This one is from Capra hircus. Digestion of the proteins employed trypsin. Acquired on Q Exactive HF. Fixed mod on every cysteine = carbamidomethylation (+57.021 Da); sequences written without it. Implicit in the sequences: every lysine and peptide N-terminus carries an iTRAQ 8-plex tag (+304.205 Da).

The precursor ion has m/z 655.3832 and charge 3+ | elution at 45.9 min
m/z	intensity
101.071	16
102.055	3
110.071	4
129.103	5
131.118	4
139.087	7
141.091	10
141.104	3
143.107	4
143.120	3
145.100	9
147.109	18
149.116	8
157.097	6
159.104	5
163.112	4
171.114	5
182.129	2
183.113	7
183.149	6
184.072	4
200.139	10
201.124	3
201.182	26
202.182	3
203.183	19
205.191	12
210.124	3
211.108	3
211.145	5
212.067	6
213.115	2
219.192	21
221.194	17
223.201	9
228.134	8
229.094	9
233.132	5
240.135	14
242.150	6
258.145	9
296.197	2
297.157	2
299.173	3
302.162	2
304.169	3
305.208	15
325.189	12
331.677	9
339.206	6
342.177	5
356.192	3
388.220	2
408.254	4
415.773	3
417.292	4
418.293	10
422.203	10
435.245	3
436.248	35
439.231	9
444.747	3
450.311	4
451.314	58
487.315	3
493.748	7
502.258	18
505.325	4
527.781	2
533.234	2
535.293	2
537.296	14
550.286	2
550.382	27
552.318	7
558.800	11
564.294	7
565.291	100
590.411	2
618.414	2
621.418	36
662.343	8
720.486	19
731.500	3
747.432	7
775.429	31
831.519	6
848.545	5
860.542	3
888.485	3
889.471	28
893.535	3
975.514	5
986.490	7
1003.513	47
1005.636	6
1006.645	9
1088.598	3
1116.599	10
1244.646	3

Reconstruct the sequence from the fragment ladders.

The precursor ion at m/z 655.3832 carries charge 3+, so its neutral mass is 1963.128 Da.

Start at 19.018 (water plus a proton) and follow the y series from the C-terminus:
y1 451.314: +432.296 = K(+304.21)
y2 550.382: +99.068 = V
y3 621.418: +71.036 = A
y4 720.486: +99.068 = V
y5 848.545: +128.059 = Q
Spacing between the final y ion and MH+: 1115.59 = an unresolved gap

b series read N-terminus first; origin at a proton (1.007):
b1 436.248: +435.241 = M with the terminal +304.21
b2 565.291: +129.043 = E
b3 662.343: +97.052 = P
b4 775.429: +113.086 = L/I
b5 889.471: +114.042 = N
b6 1003.513: +114.042 = N
b7 1116.599: +113.086 = L/I
b8 1244.646: +128.047 = Q

Matched to MEPLNNLQVAVK, 1963.139 Da calc. Note that the steps do not separate L from I.

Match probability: 0.99
What each peak is:
y1: 451.31
y2: 550.38
y3: 621.42
y4: 720.49
y5: 848.55
b1: 436.25
b2: 565.29
b3: 662.34
b4: 775.43
b5: 889.47
b6: 1003.51
b7: 1116.60
b8: 1244.65
y5-17: 831.52
b6-17: 986.49
a1: 408.25
a2: 537.30
a4: 747.43
a6: 975.51
a7: 1088.60
internal PL-28: 183.15
internal LN-28: 200.14
internal PL: 211.15
internal LN: 228.13
internal LQ: 242.15
internal LNN: 342.18
internal NLQ: 356.19
imm(Q): 101.07
imm(E): 102.06
intact tag: 305.21